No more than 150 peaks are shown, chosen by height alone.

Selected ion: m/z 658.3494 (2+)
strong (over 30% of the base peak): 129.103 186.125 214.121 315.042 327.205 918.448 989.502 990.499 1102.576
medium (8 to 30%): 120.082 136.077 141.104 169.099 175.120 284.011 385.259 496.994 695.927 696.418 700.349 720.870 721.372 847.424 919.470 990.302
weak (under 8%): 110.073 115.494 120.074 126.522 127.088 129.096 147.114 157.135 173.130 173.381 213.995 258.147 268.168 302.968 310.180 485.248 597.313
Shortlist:
#1 NVLAAFSQYFR: very high
PTMs: none
Molecular formula: C62H90N16O16
Explained intensity: 60%
Backbone bonds with an ion: 7 of 10
Residues the ladder does not order: N1-V2, S7-Q8, Y9-F10
Marked peaks:
Imm-F	120.082
Imm-Y	136.077
y(1)	175.120
a(2)	186.125
b(2)	214.121
b(3)-NH3	310.180
b(3)	327.205
y(3)	485.248
y(5)	700.349
y(6)	847.424
y(7)	918.448
y(8)	989.502
y(8) M+1	990.499
y(9)	1102.576

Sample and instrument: The sample was sourced from Homo sapiens. Cleavage enzyme: trypsin. Fragmentation was carried out by HCD.